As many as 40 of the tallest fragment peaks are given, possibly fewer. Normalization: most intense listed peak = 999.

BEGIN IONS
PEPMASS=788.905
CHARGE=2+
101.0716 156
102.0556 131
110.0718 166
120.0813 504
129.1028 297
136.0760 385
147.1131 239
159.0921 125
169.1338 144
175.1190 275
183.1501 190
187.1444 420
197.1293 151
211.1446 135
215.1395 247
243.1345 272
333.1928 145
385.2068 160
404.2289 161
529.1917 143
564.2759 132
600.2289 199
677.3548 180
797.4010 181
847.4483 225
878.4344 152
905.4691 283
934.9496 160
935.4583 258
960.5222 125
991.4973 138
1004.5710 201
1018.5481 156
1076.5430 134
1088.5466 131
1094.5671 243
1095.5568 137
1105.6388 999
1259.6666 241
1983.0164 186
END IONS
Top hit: GAAMDLLEVISSNTR
Est. probability: 90%
PTMs: none; Theoretical neutral mass: 1575.7927 Da; Share of listed intensity explained: 15%; Bonds covered: 5 of 14; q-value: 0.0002; Order taken from the database: G1-L6, E8-V9, S11-T14
Identified fragments: 905.4691 y8, 175.1190 y1, 677.3548 y6, 101.0716 a2, 1018.5481 y9, 564.2759 y5, 102.0556 immonium E

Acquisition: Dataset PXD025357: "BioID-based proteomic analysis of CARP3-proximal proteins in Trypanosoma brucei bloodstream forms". The sample was taken from Trypanosoma brucei. Sample details: material: cells; time: bloodstream form. The protein sample was treated with trypsin for digestion. The mass spectrometer used for acquisition was Q Exactive. Multiply charged fragments may be listed at their singly charged m/z, since the data were charge-deconvoluted.